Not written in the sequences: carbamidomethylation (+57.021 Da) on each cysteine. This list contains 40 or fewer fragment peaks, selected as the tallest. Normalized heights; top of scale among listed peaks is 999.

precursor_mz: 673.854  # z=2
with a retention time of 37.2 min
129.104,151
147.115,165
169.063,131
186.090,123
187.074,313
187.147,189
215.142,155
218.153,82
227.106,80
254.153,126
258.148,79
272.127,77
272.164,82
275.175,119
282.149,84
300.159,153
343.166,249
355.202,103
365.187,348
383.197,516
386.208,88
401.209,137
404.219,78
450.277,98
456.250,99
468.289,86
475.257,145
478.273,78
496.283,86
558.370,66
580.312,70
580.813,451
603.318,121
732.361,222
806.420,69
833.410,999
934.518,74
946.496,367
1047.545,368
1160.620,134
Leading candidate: EGLTITEQAEQK
Probability: 0.99
Modified residues: none
Formula: C56H95N15O23
Calculated mass: 1345.6725 Da
Backbone bonds with an ion: 10 of 11
Observed mass: 1345.693 Da
Order not shown by the fragments: E1-G2
Explained peaks: y1-H2O (129.104), y1 (147.115), b2-H2O (169.063), b2 (187.074), internal LT-CO (187.147), internal LT (215.142), y2-NH3 (258.148), a3 (272.164), y2 (275.175), b3-H2O (282.149), b3 (300.159), b4-H2O (383.197), y3-H2O (386.208), b4 (401.209), y3 (404.219), y4 (475.257), b5-H2O (496.283), y5 (603.318), y6 (732.361), y7 (833.410), y8 (946.496), y9 (1047.545)

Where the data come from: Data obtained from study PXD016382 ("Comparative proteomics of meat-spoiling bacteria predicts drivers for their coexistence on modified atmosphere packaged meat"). The sample: material: bacterial cells; medium: meat simulation medium; time: exponential growth phase. Enzyme: trypsin. Mass spectrometer: Q Exactive HF-X. Fragmentation method: HCD.